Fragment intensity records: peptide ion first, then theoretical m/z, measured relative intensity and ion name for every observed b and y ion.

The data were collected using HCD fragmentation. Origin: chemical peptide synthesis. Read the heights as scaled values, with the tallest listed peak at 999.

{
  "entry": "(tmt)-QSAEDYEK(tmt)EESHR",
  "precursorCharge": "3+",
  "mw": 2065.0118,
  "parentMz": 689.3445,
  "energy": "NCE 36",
  "Mz": [175.119,312.178,358.229,399.210,507.780,528.253,572.301,645.341,653.833,705.369,711.347,760.367,769.891,811.386,834.412,854.902,877.928,923.431,946.457,1052.473],
  "rel": [949,70,240,280,210,200,80,250,999,110,90,679,190,60,370,310,250,160,519,110],
  "annotation": ["y1","y2","b1","y3","y6(2+)","y4","y7(2+)","b4","y8(2+)","b8(2+)","y9(2+)","b5","b9(2+)","y11(2+)","b10(2+)","y12(2+)","b11(2+)","b6","b12(2+)","b7"]
}

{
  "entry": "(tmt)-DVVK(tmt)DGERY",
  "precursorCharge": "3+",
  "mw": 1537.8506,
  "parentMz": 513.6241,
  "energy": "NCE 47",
  "Mz": [182.081,338.182,345.197,444.266,450.800,508.313,524.246,536.824,543.334,548.303,597.838,601.345,639.273],
  "rel": [80,250,809,749,160,480,999,180,450,20,70,160,90],
  "annotation": ["y1","y2","b1","b2","b4(2+)","b5(2+)","y4","b6(2+)","b3","y7(2+)","y8(2+)","b7(2+)","y5"]
}

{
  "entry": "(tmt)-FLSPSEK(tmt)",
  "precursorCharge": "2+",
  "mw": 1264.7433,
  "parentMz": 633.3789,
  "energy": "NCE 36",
  "Mz": [376.276,377.239,490.323,505.318,577.355,592.350,689.403,761.440,776.435,889.519,890.482],
  "rel": [689,659,450,130,569,120,999,70,599,400,260],
  "annotation": ["y1","b1","b2","y2","b3","y3","y4","b5","y5","y6","b6"]
}

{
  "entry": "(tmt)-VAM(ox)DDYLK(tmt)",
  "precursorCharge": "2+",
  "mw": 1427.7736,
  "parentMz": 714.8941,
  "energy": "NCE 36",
  "Mz": [329.239,376.276,400.276,489.360,547.311,652.423,662.338,767.450,777.365,882.477,940.428,1029.512,1053.512,1100.550],
  "rel": [959,759,460,280,30,999,130,569,190,290,80,30,90,130],
  "annotation": ["b1","y1","b2","y2","b3","y3","b4","y4","b5","y5","b6","y6","b7","y7"]
}

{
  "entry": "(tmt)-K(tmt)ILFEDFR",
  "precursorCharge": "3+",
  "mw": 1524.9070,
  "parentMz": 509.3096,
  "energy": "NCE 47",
  "Mz": [175.119,294.218,322.187,350.760,407.302,437.214,480.836,587.428,602.871,713.325,826.409,939.493],
  "rel": [390,190,999,170,150,30,40,30,30,20,20,10],
  "annotation": ["y1","b1(2+)","y2","b2(2+)","b3(2+)","y3","b4(2+)","b1","b6(2+)","y5","y6","y7"]
}

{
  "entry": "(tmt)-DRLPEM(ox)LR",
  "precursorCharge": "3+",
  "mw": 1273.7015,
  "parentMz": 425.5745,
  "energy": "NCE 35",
  "Mz": [175.119,251.153,288.203,307.695,331.171,345.197,356.221,420.742,435.238,465.763,494.260,501.298,550.802,564.281,614.382,661.334,711.435,774.418,840.478],
  "rel": [517,999,176,153,153,282,71,787,71,47,223,118,47,82,12,153,47,12,24],
  "annotation": ["y1","b2(2+)","y2","b3(2+)","y5(2+)","b1","b4(2+)","b5(2+)","y3","y7(2+)","b6(2+)","b2","b7(2+)","y4","b3","y5","b4","y6","b5"]
}

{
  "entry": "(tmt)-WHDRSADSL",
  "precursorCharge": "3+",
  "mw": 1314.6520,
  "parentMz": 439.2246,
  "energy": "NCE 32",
  "Mz": [110.071,132.102,219.134,277.158,412.722,416.250,456.238,491.756,549.270,592.786,668.335,763.358],
  "rel": [20,150,60,20,30,20,20,60,999,230,40,10],
  "annotation": ["imm. H","y1","y2","b2(2+)","b4(2+)","b1","b5(2+)","b6(2+)","b7(2+)","b8(2+)","b3","y7"]
}

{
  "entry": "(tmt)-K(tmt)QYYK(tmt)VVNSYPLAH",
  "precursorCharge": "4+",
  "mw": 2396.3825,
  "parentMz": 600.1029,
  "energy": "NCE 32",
  "Mz": [156.077,227.114,294.218,340.198,358.247,437.251,439.779,466.962,499.985,521.310,533.008,571.022,654.387,686.738,699.939,724.433,748.112,749.473,799.008,856.029,899.545,981.077],
  "rel": [999,250,20,10,10,80,30,40,60,10,70,110,999,100,10,360,240,30,20,30,80,150],
  "annotation": ["y1","y2","b1(2+)","y3","b2(2+)","y4","b3(2+)","b5(3+)","b6(3+)","b4(2+)","b7(3+)","b8(3+)","b10(3+)","b11(3+)","b5(2+)","b12(3+)","b13(3+)","b6(2+)","b7(2+)","b8(2+)","b9(2+)","b10(2+)"]
}

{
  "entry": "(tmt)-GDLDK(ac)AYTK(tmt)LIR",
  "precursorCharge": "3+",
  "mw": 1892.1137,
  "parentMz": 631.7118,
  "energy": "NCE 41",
  "Mz": [175.119,287.192,288.203,379.776,400.721,401.287,402.219,430.300,436.240,511.832,515.303,547.350,630.330,632.403,689.916,746.458,746.924,758.545,800.435,803.466,803.972,859.593,860.008,871.472,1022.656,1034.536,1093.693,1135.583,1263.799,1378.826],
  "rel": [979,90,120,50,140,110,729,50,50,100,140,80,999,919,80,200,320,50,310,110,90,70,150,310,140,80,130,40,50,50],
  "annotation": ["y1","b1","y2","y4(2+)","b5(2+)","y3","b2","y5(2+)","b6(2+)","y6(2+)","b3","y7(2+)","b4","y8(2+)","y9(2+)","y10(2+)","b9(2+)","y4","b5","b10(2+)","y11(2+)","y5","b11(2+)","b6","y6","b7","y7","b8","y8","y9"]
}

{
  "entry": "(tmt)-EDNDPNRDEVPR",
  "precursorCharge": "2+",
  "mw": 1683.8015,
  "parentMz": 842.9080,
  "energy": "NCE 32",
  "Mz": [175.119,272.172,371.240,474.240,491.757,500.283,606.292,615.310,663.805,703.310,982.506,1070.506,1185.533,1211.576,1314.576],
  "rel": [64,129,129,97,387,322,354,32,64,999,580,32,258,64,64],
  "annotation": ["y1","y2","y3","b2","y8(2+)","y4","y10(2+)","y5","y11(2+)","b4","y8","b7","b8","y10","b9"]
}

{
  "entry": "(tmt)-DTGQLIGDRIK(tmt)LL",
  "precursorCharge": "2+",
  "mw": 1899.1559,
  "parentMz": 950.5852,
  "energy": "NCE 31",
  "Mz": [345.197,446.245,503.266,593.325,602.444,631.325,635.426,699.456,715.528,727.966,744.409,778.490,828.496,857.493,871.629,885.038,1029.541,1043.677,1156.761,1185.642,1269.846,1397.904,1454.926,1555.973],
  "rel": [140,50,30,30,40,90,20,20,40,30,100,999,200,80,290,210,200,90,50,10,40,20,40,70],
  "annotation": ["b1","b2","b3","b9(2+)","y3","b4","y9(2+)","y10(2+)","y4","y11(2+)","b5","y12(2+)","b11(2+)","b6","y5","b12(2+)","b8","y7","y8","b9","y9","y10","y11","y12"]
}

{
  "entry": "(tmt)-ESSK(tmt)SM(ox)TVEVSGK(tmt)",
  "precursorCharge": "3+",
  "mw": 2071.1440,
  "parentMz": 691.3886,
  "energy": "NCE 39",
  "Mz": [260.668,359.213,376.276,433.297,445.771,446.245,489.287,520.329,533.277,562.805,591.815,613.329,619.398,662.863,727.384,748.440,776.918,820.434,847.509,857.477,948.556,1182.624,1696.883],
  "rel": [21,347,231,515,179,105,305,999,95,105,21,210,652,158,221,579,53,42,431,63,137,21,21],
  "annotation": ["y3(2+)","b1","y1","y2","b4(2+)","b2","b5(2+)","y3","b3","b6(2+)","y9(2+)","b7(2+)","y4","b8(2+)","b9(2+)","y5","b10(2+)","b11(2+)","y6","y12(2+)","y7","y9","b12"]
}

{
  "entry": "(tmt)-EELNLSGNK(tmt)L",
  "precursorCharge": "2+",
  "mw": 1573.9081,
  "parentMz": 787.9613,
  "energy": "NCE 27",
  "Mz": [359.213,488.255,489.360,601.339,603.403,660.424,715.382,722.414,747.456,828.466,860.540,915.498,974.583,1087.667,1216.710],
  "rel": [500,619,170,390,60,370,390,999,649,450,260,160,330,190,170],
  "annotation": ["b1","b2","y2","b3","y3","y4","b4","b9(2+)","y5","b5","y6","b6","y7","y8","y9"]
}

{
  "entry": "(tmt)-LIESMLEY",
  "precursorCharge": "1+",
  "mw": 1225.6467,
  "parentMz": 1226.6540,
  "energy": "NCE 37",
  "Mz": [343.254,456.338,585.381,672.413,803.453,916.538,1045.580],
  "rel": [999,370,719,829,390,180,90],
  "annotation": ["b1","b2","b3","b4","b5","b6","b7"]
}